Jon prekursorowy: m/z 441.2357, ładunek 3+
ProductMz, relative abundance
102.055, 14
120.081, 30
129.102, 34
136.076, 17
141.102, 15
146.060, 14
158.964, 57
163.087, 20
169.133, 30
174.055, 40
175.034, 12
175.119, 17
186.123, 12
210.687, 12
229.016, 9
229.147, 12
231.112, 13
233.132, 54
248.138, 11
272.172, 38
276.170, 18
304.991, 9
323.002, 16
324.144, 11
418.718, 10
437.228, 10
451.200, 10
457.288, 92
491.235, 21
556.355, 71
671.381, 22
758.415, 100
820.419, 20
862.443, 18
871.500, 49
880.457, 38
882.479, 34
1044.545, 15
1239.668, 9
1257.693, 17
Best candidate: M[+15.9949]LW[+3.9949]ISDVGKPR (good)
PTMs: oxidation on M1 and oxidation to kynurenine on W3
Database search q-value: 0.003
Source protein: Putative Copper resistance D domain protein (NCAV_1576, A0A2K5ASY5)
Residues: 603-613
Species: Candidatus Nitrosocaldus
Measured neutral mass: 1320.685 Da
Fragment matches: 175.12 -> y1 | 272.17 -> y2 | 457.29 -> y4 | 229.15 -> y4^2 | 556.36 -> y5 | 671.38 -> y6 | 758.42 -> y7 | 871.50 -> y8 | 451.20 -> b3 | 1044.55 -> y9-NH3 | 233.13 -> a2 | 186.12 -> int(GK)

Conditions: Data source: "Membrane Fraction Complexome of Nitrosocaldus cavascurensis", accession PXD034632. The sample originates from Candidatus Nitrosocaldus cavascurensis. The study investigates the subunit composition of the archaeal ammonia monooxygenase (AMO) complex using blue-native PAGE complexome profiling of membrane protein complexes. This dataset covers the thermophilic ammonia-oxidizing archaeon Nitrosocaldus cavascurensis, grown as a bioreactor batch culture; selected gel bands from one membrane preparation were analysed by mass spectrometry. Experimental condition: material: cell membrane fraction; medium: freshwater medium with 1 mM ammonium chloride and 1 mM pyruvate; setting: bioreactor batch culture at 68 °C, pH 7.0; extract: n-dodecyl-beta-D-maltoside solubilized membrane proteins, blue-native PAGE gel bands. Enzymatic digestion was performed using trypsin. The mass spectrometer was Q Exactive HF. Charge deconvolution was applied to those fragments whose charge was readable.